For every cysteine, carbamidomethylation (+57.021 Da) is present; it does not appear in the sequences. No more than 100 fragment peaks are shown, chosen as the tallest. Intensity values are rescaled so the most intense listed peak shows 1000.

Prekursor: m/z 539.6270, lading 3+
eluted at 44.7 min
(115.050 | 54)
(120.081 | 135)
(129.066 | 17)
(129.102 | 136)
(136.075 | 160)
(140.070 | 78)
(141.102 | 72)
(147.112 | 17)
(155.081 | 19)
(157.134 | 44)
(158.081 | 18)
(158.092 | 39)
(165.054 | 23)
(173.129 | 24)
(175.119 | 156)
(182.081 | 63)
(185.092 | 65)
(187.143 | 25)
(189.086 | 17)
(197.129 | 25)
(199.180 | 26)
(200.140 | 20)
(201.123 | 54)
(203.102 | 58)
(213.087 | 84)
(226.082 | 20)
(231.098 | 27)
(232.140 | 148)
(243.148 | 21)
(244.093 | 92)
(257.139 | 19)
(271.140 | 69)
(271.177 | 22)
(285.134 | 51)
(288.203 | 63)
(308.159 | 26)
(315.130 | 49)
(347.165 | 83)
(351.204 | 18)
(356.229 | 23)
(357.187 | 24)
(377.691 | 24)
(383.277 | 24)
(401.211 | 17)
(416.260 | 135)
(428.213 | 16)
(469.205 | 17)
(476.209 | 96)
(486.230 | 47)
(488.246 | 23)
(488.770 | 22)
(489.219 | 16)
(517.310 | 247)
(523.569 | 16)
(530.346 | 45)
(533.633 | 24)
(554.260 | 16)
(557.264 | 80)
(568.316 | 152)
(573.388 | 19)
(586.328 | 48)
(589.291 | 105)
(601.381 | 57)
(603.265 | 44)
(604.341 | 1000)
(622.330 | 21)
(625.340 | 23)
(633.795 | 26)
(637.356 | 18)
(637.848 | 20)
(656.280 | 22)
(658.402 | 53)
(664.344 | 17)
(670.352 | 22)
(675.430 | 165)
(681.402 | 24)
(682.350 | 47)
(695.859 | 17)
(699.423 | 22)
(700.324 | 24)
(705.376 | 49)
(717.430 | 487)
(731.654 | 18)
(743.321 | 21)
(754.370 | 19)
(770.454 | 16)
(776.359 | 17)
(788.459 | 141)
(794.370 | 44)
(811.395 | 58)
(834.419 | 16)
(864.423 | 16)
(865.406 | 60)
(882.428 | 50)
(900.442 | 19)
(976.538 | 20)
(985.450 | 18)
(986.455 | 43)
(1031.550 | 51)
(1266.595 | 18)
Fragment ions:
175.119 y1 +R
288.203 y2 +L
416.260 y3 +Q
517.310 y4 +T
604.341 y5 +S
717.430 y6 +L
788.459 y7 +A
1031.550 y9 +NE
637.356 y10 2+ +K(+114.04)
231.098 b2 +ET
586.328 b4 +LK(+114.04)
900.442 b7 +NEA
158.092 y1-NH3
271.177 y2-NH3
699.423 y6-H2O
770.454 y7-H2O
213.087 b2-H2O
568.316 b4-H2O
682.350 b5-H2O
811.395 b6-H2O
882.428 b7-H2O
203.102 a2
173.129 int(LS-CO)
189.086 int(ST)
201.123 int(LS)
226.082 int(NE-H2O)
244.093 int(NE)
315.130 int(NEA)
356.229 int(LK(+114.04))
357.187 int(K(+114.04)N)
428.213 int(NEAL)
486.230 int(K(+114.04)NE)
557.264 int(K(+114.04)NEA)
Plausible peptides:
* ETLK(+114.04)NEALSTQLR (confident)
Modifications: a diglycine remnant of ubiquitin on K4; Molecular formula: C67H117N21O25; Monoisotopic mass: 1615.8529 Da; Precursor mass error: +3.8 ppm; Bond coverage: 10 of 12; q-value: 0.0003; Measured neutral mass: 1615.859 Da

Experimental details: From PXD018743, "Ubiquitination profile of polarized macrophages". Source species: Mus musculus. Sample details: material: macrophages; treatment: lipopolysaccharide; extract: K-ε-GG ubiquitin remnant peptide enrichment. Proteins were cut into peptides with trypsin. Precursors were fragmented using HCD; instrument: Q Exactive.